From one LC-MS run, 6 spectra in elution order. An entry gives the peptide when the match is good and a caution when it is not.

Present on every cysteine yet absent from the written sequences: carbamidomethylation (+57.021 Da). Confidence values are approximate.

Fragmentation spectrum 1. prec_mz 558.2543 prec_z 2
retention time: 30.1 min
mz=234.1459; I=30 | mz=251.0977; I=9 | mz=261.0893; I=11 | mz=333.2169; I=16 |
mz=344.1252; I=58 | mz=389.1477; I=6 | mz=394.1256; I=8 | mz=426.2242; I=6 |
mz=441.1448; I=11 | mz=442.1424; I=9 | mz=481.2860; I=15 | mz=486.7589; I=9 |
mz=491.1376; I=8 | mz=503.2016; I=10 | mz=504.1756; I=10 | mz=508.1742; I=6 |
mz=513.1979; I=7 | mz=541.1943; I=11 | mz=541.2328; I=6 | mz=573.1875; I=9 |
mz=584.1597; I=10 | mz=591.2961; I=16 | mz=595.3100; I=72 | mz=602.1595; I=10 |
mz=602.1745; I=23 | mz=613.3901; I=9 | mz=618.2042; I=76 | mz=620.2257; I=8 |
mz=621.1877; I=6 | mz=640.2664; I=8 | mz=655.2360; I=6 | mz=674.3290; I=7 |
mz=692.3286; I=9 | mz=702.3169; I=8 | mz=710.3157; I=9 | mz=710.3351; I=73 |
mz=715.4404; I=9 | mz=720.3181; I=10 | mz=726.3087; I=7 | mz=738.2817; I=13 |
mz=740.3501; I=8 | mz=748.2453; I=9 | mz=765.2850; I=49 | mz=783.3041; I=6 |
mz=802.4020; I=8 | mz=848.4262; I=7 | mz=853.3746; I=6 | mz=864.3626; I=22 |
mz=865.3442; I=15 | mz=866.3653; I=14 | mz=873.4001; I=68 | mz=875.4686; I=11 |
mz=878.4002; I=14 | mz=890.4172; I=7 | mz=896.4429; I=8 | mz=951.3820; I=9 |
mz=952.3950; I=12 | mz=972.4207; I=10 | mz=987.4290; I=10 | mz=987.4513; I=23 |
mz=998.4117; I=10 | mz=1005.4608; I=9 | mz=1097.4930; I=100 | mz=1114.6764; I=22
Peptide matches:
1) QNYDDFVSK, 99%
Theoretical neutral mass: 1114.4931 Da | Precursor error: +0.8 ppm | Backbone bonds with an ion: 6 of 8
Ions assigned: y2+ (234.1459); y3+ (333.2169); y5+ (595.3100); y6+ (710.3351); y7+ (873.4001); y8+ (987.4513); b6+ (783.3041); y6-H2O+ (692.3286); b3-NH3+ (389.1477); b4-NH3+ (504.1756); b5-H2O+ (618.2042); b6-H2O+ (765.2850); b7-H2O+ (864.3626); b7-NH3+ (865.3442); b8-H2O+ (951.3820); YDD internal (394.1256); YDDF internal (541.1943)

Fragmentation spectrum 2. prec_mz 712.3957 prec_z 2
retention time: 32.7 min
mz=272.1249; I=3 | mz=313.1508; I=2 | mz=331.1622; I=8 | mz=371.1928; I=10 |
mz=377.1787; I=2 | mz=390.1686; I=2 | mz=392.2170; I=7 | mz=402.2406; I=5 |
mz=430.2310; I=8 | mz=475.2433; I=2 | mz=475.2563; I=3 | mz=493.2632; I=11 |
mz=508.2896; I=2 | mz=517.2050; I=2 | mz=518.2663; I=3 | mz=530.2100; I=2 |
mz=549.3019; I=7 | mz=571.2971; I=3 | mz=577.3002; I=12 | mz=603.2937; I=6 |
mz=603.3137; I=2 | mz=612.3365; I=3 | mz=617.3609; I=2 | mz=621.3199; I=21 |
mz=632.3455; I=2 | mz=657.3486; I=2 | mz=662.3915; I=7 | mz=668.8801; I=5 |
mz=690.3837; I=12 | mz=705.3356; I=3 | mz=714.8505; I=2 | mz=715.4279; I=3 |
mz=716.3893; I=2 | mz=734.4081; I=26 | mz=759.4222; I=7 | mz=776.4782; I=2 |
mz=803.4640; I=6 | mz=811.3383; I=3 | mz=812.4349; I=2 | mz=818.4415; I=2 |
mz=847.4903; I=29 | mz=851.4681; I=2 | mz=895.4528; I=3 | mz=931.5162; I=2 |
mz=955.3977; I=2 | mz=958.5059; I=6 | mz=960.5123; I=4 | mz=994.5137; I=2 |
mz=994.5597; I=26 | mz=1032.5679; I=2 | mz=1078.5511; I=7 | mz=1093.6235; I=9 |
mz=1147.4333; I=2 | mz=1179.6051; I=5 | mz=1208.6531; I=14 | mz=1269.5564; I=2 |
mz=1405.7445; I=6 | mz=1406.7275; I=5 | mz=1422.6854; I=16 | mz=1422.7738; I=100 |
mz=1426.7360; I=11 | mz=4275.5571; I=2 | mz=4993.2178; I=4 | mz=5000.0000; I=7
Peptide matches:
1) SKDVFIIQTGSTK, 99%
Theoretical neutral mass: 1422.7718 Da | Precursor error: +3.5 ppm | Backbone bonds with an ion: 9 of 12
Ions assigned: y4+ (392.2170); y5+ (493.2632); y6+ (621.3199); y7+ (734.4081); y8+ (847.4903); y9+ (994.5597); y10+ (1093.6235); y11+ (1208.6531); y12++ (668.8801); b3+ (331.1622); b4+ (430.2310); b5+ (577.3002); b6+ (690.3837); b7+ (803.4640); b7++ (402.2406); b8+ (931.5162); b9+ (1032.5679); y5-H2O+ (475.2563); y6-H2O+ (603.3137); y7-H2O+ (716.3893); b3-H2O+ (313.1508); a5+ (549.3019); a6+ (662.3915)

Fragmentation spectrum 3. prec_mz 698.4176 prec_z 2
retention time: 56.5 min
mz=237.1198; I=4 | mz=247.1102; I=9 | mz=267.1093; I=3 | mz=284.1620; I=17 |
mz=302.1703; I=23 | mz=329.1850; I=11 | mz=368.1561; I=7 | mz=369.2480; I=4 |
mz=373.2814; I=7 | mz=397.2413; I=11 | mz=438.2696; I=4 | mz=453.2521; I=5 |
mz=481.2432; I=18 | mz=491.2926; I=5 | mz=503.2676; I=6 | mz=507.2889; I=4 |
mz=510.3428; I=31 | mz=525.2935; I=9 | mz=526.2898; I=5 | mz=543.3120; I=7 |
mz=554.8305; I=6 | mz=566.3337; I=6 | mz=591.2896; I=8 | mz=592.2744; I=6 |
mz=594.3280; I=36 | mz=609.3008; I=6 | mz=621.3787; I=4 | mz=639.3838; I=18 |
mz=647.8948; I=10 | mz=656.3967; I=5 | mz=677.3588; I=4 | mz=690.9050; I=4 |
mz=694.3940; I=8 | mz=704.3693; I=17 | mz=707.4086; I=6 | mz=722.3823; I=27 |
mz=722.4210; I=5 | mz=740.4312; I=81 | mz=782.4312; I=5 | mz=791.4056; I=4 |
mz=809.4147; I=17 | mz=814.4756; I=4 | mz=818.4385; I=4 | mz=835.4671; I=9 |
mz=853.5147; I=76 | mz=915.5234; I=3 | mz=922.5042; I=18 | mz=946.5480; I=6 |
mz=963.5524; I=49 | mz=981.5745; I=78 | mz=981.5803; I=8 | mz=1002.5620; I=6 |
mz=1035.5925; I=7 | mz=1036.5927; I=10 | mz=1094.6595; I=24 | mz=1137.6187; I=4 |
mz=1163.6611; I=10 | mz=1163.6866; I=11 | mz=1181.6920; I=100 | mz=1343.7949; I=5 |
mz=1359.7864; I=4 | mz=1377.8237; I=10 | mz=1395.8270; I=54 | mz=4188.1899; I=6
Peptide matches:
1) TLSIQLTEHILK, 50%
2) TLSLQLTEHILK, 50%
Leucine and isoleucine cannot be told apart here.
Ions assigned, taking the likeliest candidate: y3+ (373.2814); y4+ (510.3428); y5+ (639.3838); y6+ (740.4312); y7+ (853.5147); y8+ (981.5745); y8++ (491.2926); y9+ (1094.6595); y10+ (1181.6920); y11++ (647.8948); b3+ (302.1703); b5+ (543.3120); b6+ (656.3967); y5-H2O+ (621.3787); y6-H2O+ (722.4210); y10-H2O+ (1163.6866); b3-H2O+ (284.1620); b4-H2O+ (397.2413); b5-NH3+ (526.2898); b9-H2O++ (503.2676); precursor+ (1395.8270); EH internal (267.1093); SIQ internal (329.1850); TEH internal (368.1561); LTEH internal (481.2432)

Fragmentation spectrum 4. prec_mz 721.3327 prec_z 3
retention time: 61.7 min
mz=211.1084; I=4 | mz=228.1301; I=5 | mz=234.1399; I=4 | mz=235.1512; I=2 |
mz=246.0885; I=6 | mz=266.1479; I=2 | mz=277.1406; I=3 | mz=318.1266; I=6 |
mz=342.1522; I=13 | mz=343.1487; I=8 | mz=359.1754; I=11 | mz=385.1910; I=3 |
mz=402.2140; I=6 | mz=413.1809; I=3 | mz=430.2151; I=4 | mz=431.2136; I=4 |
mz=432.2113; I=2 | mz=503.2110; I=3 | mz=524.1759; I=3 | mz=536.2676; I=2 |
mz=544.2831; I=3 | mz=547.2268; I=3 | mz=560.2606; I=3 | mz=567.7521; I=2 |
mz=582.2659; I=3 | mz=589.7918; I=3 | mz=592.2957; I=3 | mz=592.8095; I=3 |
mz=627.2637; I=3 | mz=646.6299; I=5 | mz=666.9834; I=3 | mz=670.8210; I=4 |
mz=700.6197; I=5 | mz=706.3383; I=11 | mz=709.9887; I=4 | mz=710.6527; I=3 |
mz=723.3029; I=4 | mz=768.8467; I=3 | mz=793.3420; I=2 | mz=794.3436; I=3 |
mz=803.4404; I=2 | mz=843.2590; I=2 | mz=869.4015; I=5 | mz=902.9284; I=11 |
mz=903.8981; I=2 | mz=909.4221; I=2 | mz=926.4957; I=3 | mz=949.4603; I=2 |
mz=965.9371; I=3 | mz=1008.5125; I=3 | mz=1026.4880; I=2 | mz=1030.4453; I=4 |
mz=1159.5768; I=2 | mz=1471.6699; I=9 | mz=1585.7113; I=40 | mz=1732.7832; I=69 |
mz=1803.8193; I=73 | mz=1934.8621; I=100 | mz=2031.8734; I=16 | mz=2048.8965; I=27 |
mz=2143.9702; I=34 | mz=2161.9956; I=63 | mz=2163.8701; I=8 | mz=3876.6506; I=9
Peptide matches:
1) LNMAFNMYDIDKNGSVDSK, 99%
Theoretical neutral mass: 2160.9820 Da | Precursor error: -2.6 ppm | Backbone bonds with an ion: 10 of 18
Ions assigned: y6+ (592.2957); y7+ (706.3383); y9+ (949.4603); y12++ (670.8210); y13+ (1471.6699); y14+ (1585.7113); y15+ (1732.7832); y16+ (1803.8193); y17+ (1934.8621); y18+ (2048.8965); b2+ (228.1301); b3+ (359.1754); b4+ (430.2151); y4-NH3+ (431.2136); y18-NH3+ (2031.8734); b2-NH3+ (211.1084); b3-NH3+ (342.1522); b4-NH3+ (413.1809); b5-NH3+ (560.2606); a4+ (402.2140); precursor+ (2161.9956); NM internal (246.0885)

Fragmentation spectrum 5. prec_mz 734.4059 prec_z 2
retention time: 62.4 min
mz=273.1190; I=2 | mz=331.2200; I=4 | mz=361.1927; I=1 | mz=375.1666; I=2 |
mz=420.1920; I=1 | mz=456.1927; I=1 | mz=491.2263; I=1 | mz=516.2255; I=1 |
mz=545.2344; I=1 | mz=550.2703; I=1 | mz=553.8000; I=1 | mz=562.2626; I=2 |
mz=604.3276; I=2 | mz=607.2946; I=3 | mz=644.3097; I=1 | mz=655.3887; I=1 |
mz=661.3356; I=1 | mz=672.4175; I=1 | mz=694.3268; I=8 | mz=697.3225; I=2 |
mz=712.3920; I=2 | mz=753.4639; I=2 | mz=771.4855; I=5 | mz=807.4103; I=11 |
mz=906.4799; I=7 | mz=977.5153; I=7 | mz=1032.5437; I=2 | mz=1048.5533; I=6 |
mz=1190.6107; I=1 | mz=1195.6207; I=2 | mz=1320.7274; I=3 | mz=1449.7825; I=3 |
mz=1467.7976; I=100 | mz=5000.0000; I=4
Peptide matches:
1) FLTGYDVLLDRR, 90%
Theoretical neutral mass: 1466.7882 Da | Precursor error: +6.2 ppm | Backbone bonds with an ion: 6 of 11
Ions assigned: y2+ (331.2200); y5+ (672.4175); y6+ (771.4855); y9++ (553.8000); y10++ (604.3276); y11+ (1320.7274); b6+ (697.3225); y5-NH3+ (655.3887); y6-H2O+ (753.4639); y8-NH3+ (1032.5437); y10-NH3+ (1190.6107); precursor+ (1467.7976)
Likely interfering peptide: SNAFAAVISGNFNR, 2+, precursor 734.37. Ions: b3+ (273.1190); b4+ (420.1920); b5+ (491.2263); b6+ (562.2626); y5+ (607.2946); b7+ (661.3356); y6+ (694.3268); y7+ (807.4103); y8+ (906.4799); y9+ (977.5153); y10+ (1048.5533); y11+ (1195.6207)

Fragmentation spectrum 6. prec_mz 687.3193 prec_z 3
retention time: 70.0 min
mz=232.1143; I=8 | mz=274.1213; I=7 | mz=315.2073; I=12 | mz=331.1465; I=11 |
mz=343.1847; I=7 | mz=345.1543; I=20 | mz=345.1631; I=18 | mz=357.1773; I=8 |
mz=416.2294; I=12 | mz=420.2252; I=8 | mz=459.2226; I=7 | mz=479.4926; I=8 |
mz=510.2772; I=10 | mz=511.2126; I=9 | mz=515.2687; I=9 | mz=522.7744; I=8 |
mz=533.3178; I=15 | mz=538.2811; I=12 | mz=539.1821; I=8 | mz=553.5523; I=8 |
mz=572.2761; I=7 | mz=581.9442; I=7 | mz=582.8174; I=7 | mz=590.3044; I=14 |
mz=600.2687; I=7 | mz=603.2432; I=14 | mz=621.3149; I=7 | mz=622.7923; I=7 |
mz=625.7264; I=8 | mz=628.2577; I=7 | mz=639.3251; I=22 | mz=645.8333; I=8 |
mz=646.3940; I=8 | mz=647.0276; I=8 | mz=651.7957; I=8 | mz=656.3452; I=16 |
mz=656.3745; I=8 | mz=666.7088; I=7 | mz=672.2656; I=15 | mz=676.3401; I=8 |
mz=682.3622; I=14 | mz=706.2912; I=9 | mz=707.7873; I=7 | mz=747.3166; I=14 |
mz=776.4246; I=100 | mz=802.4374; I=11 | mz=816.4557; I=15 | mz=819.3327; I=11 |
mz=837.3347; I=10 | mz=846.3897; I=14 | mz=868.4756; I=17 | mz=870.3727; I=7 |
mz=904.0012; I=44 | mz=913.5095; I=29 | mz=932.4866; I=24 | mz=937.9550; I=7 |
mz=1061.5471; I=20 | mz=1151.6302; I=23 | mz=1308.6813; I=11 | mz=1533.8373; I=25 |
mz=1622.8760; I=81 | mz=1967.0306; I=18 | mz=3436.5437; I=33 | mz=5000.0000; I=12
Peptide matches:
1) CIAEESFYQDGNLILCK, 90%
Theoretical neutral mass: 2058.9391 Da | Precursor error: -1.5 ppm | Backbone bonds with an ion: 8 of 16
Ions assigned: y3+ (420.2252); y4+ (533.3178); y5+ (646.3940); y8+ (932.4866); b2+ (274.1213); b3+ (345.1631); b5+ (603.2432); b7+ (837.3347); b6-H2O+ (672.2656); b7-H2O+ (819.3327)

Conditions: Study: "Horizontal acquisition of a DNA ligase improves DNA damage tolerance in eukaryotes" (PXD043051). The sample analysed here came from Adineta vaga. Sample details: material: whole animal soluble protein extract. Peptides were produced with trypsin as the protease. Instrument | timsTOF Pro.